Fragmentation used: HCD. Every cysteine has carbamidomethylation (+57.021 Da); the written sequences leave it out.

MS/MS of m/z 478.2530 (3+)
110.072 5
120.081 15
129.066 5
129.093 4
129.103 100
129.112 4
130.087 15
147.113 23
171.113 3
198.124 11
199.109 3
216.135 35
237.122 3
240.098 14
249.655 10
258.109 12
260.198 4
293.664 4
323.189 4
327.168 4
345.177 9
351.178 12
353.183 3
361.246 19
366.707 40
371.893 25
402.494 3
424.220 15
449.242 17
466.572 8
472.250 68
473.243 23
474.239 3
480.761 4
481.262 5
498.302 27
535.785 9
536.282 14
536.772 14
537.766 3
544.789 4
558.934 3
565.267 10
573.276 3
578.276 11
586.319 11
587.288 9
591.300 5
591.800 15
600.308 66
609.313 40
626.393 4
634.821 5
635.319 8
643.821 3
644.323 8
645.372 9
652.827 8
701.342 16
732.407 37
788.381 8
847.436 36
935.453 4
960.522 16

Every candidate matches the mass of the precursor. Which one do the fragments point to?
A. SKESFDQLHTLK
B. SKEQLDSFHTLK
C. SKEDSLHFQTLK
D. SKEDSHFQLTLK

B (SKEQLDSFHTLK).

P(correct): 0.99
Peaks accounted for:
  110.072 immonium H
  120.081 immonium F
  129.103 y1-H2O
  130.087 y1-NH3
  147.113 y1
  198.124 b2-H2O
  199.109 b2-NH3
  216.135 b2
  237.122 b4^2
  240.098 int. EQ-H2O
  249.655 y4^2
  258.109 int. EQ
  260.198 y2
  293.664 b5^2
  323.189 y5^2
  327.168 b3-H2O
  345.177 b3
  351.178 b6^2
  361.246 y3
  366.707 y6^2
  424.220 y7^2
  449.242 y11^3
  472.250 p-H2O^3
  473.243 b4
  480.761 y8^2
  481.262 y8^2 M+1
  498.302 y4
  535.785 y9-H2O^2
  536.282 y9-NH3^2
  544.789 y9^2
  578.276 b10-H2O^2
  586.319 b5
  587.288 b10^2
  600.308 y10-H2O^2
  609.313 y10^2
  634.821 b11-H2O^2
  635.319 b11-NH3^2
  643.821 b11^2
  645.372 y5
  701.342 b6
  732.407 y6
  788.381 b7
  847.436 y7
  935.453 b8
  960.522 y8